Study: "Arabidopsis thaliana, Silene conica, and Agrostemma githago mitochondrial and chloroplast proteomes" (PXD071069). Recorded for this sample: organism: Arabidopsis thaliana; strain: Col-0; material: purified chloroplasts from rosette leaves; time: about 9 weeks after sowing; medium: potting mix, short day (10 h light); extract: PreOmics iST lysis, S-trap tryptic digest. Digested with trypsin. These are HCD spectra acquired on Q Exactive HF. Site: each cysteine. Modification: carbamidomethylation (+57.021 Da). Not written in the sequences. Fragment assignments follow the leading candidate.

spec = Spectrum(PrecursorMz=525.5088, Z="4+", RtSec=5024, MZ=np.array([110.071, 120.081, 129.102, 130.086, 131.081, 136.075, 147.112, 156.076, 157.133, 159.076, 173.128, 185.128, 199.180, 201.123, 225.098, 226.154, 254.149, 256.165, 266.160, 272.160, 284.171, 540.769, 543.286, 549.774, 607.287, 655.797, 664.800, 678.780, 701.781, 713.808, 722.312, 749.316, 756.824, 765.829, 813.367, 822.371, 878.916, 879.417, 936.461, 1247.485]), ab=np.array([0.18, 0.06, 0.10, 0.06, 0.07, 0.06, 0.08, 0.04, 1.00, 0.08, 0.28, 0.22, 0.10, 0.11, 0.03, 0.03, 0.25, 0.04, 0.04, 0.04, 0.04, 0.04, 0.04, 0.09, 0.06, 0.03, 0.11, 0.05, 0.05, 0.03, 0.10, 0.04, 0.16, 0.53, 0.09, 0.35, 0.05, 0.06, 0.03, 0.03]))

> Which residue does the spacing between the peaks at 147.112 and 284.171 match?
A residue mass of 137.059, that of histidine (H), matches the observed gap of 137.059.

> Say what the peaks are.
147.11  y_1 +K
284.17  y_2 +H
543.29  y_5 +ATS
549.77  y_9²⁺
607.29  y_10²⁺ +D
664.80  y_11²⁺ +D
722.31  y_12²⁺ +D
765.83  y_13²⁺ +S
822.37  y_14²⁺ +L
878.92  y_15²⁺ +L
185.13  b_2 +AI
256.17  b_3 +A
129.10  y_1-H2O
130.09  y_1-NH3
266.16  y_2-H2O
540.77  y_9-H2O²⁺
655.80  y_11-H2O²⁺
756.82  y_13-H2O²⁺
813.37  y_14-H2O²⁺
157.13  a_2
131.08  int. AS-CO
159.08  int. AS
173.13  int. SL-CO
201.12  int. SL
225.10  int. SH
254.15  int. IAS-H2O
272.16  int. IAS
110.07  immonium H
120.08  immonium F
879.42  y_15²⁺+i

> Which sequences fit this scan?
#1 AIASLLSDDDHFRDATSHK [0.99]

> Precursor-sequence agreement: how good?
m/z (calc) = 525.5093; error = -0.9 ppm.

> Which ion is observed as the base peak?
The ion at m/z 157.133 is a_2, corresponding to the first 2 residues (AI), charge 1+, minus CO.